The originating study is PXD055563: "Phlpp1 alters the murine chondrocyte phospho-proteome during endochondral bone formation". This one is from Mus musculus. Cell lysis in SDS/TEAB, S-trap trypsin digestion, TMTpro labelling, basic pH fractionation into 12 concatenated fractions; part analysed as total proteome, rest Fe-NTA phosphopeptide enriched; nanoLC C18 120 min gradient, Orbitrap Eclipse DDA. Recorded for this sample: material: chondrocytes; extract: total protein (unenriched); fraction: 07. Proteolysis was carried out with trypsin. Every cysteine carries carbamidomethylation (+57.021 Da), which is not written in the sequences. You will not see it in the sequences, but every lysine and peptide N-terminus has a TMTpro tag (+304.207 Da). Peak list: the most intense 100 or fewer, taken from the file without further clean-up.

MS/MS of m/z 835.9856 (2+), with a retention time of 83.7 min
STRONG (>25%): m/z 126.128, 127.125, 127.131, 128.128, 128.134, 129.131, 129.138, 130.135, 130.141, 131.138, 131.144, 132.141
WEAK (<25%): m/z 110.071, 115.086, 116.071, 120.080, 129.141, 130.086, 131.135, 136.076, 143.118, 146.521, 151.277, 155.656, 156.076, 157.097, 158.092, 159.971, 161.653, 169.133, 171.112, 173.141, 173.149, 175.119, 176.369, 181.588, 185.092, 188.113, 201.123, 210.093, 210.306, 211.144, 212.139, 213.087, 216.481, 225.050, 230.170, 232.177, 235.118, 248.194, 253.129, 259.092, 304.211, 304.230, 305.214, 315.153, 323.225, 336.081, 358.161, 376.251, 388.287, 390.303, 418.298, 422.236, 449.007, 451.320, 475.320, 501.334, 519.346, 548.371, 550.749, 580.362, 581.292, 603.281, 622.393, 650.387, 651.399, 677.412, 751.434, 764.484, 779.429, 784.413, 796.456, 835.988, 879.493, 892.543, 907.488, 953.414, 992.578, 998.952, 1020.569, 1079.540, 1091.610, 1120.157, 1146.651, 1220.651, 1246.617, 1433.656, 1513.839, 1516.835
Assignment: LTMEQIAEK (prob. 99%)
Modified residues: only the fixed ones | Chemical formula: C61[13C]14H129N13[15N]4O22S | Error: -0.2 ppm | Intensity explained: 81% | Bonds covered: 8 of 8 | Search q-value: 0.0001 | Protein's organism: Mus musculus | Measured neutral mass: 1669.957 Da | Residues whose order the peaks leave open: none
Assignments: 127.13 is reporter ion, 126.13 is reporter ion, 128.13 is reporter ion, 130.14 is reporter ion, 129.13 is reporter ion, 131.14 is reporter ion, 132.14 is reporter ion, 128.13 is reporter ion, 130.14 is reporter ion, 129.14 is reporter ion, 131.14 is reporter ion, 127.13 is reporter ion, 451.32 is y(1), 418.30 is b(1), 305.21 is cleaved tag, 907.49 is b(5), 779.43 is b(4), 651.40 is y(3), 390.30 is a(1), 519.35 is b(2), 1020.57 is b(6), 580.36 is y(2), 650.39 is b(3), 1091.61 is b(7), 764.48 is y(4), 892.54 is y(5), 751.43 is a(4), 835.99 is p^2+, 131.14 is reporter ion, 1220.65 is b(8), 501.33 is b(2)-H2O, 622.39 is a(3), 129.14 is reporter ion, 879.49 is a(5), 992.58 is a(6)